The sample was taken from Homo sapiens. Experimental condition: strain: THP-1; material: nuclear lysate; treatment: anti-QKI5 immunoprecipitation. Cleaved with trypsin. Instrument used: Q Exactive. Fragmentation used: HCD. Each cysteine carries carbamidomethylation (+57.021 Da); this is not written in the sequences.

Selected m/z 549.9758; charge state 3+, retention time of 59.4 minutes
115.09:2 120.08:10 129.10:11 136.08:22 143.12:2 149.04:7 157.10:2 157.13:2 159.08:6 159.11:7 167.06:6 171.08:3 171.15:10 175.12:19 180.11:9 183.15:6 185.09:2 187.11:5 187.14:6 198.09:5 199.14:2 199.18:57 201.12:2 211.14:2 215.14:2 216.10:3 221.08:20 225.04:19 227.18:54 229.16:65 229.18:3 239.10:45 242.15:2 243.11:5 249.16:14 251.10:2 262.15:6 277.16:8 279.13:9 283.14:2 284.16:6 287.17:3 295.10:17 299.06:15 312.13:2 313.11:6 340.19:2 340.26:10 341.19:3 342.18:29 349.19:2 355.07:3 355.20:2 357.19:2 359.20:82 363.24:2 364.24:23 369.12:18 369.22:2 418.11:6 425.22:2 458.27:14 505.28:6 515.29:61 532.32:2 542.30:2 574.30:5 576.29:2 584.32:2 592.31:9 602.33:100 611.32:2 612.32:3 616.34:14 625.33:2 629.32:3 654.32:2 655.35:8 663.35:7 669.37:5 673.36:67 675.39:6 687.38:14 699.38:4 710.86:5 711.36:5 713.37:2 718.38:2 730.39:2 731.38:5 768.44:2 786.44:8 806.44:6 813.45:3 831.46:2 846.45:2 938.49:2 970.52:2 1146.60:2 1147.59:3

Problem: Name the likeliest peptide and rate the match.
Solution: GLIYRASTLASGVPSR
Probability correct: 99%
Competing matches: none found

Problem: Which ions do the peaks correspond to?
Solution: 602.33 (y6), 359.20 (y3), 673.36 (y7), 515.29 (y5), 342.18 (y3-NH3), 136.08 (immonium Y), 175.12 (y1), 458.27 (y4), 180.11 (y3(2+)), 655.35 (y7-H2O), 786.44 (y8), 262.15 (y2), 284.16 (int. VPS), 198.09 (int. ASG-H2O), 216.10 (int. ASG), 584.32 (y6-H2O), 143.12 (a2), 768.44 (y8-H2O)

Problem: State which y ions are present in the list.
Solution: y1, y2, y3, y4, y5, y6, y7 and y8.

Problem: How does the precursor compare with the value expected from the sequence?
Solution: The m/z calculates to 549.9774, so the error is -2.9 ppm.

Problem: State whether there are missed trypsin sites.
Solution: n = 1; after R5.